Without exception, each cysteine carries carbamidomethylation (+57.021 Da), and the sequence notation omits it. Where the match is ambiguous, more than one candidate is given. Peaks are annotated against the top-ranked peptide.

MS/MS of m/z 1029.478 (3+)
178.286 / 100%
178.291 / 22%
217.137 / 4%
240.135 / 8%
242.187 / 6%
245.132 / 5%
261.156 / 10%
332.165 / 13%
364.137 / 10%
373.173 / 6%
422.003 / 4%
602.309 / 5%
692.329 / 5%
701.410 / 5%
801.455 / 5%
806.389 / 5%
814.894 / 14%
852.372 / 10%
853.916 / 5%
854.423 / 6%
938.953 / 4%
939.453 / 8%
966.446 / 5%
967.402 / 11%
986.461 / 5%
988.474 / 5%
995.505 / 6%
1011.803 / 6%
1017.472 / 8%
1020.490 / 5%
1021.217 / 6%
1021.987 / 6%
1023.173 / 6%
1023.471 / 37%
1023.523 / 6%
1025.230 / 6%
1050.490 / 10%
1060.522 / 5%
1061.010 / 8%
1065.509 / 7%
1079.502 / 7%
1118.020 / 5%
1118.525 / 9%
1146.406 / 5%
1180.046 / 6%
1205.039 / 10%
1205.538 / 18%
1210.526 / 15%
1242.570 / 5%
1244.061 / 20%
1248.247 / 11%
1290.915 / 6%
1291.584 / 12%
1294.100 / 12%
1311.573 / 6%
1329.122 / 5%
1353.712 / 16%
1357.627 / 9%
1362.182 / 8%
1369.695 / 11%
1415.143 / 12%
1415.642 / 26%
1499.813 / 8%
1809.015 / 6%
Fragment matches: 240.135 [b2-H2O], 261.156 [y3], 373.173 [b3], 692.329 [b13-NH3^2], 814.894 [b15^2], 852.372 [y8], 938.953 [b17^2], 939.453 [b17^2+i], 967.402 [y9], 986.461 [y28^3], 1021.987 [y19^2], 1023.471 [parent-H2O^3], 1060.522 [b20^2], 1079.502 [y20^2], 1118.020 [b21^2], 1118.525 [b21^2+i], 1210.526 [y12], 1244.061 [y23^2], 1311.573 [y13], 1329.122 [y25^2], 1357.627 [y26^2], 1415.143 [y27^2], 1415.642 [y27^2+i]
Peptide candidates:
  EKDGAVEAEDRVTIDFTGSVDGEEFEGGK | good
Modified residues: none
Formula: C130H200N34O53
Theoretical neutral mass: 3085.4000 Da
Matched intensity: 37%
Bonds covered: 13 of 28
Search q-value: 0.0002
Protein match: Trigger factor (tig, P0A851)
Protein's organism: Escherichia coli
Residues the ladder does not order: A5-V6, E7-E9, R11-D15, G18-V20, G22-E26, G27-K29

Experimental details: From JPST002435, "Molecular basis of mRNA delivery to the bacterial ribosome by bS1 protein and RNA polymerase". Biological source: Escherichia coli. Conditions of this sample: fraction: peptide SEC fraction 6. Digestion was done with trypsin. Acquisition: HCD on Orbitrap Fusion Lumos.